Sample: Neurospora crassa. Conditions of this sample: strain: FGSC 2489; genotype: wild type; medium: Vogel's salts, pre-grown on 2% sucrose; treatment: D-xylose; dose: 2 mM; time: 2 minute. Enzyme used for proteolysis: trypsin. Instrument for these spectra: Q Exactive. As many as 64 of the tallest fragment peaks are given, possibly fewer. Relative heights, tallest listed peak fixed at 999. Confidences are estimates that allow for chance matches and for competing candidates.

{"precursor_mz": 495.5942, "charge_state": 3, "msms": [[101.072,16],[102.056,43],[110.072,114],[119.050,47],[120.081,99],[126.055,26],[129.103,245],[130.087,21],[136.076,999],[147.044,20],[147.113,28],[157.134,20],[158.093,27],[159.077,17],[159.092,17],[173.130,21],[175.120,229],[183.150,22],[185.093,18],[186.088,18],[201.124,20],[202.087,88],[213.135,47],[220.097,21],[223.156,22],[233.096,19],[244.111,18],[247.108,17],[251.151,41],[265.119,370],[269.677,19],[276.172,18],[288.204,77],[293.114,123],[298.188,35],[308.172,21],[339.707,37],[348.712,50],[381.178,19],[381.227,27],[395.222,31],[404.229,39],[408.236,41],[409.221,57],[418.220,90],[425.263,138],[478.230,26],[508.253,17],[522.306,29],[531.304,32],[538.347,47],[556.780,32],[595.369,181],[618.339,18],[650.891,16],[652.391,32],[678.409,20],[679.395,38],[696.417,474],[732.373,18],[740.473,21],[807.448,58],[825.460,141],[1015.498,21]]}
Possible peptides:
- FKPPPADNSIGWR	very likely
Chemical formula: C69H101N19O18 | Calculated monoisotopic mass: 1483.7572 Da | Precursor error: +2.4 ppm | Share of listed intensity explained: 13% | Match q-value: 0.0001 | Protein: Glutamate--cysteine ligase (gcs-1, Q8X0X0) | Protein positions: 436-448 | Precursor neutral mass: 1483.761 Da | Order not shown by the fragments: F1-K2, P5-D7, G11-W12
Peaks accounted for:
| m/z | ion |
|---|---|
| 120.081 | immonium F |
| 158.093 | y1-NH3 |
| 159.092 | immonium W |
| 175.120 | y1 |
| 276.172 | b2 |
| 418.220 | y3 |
| 508.253 | y9^2 |
| 531.304 | y4 |
| 556.780 | y10^2 |
| 618.339 | y5 |
| 732.373 | y6 |
| 1015.498 | y9 |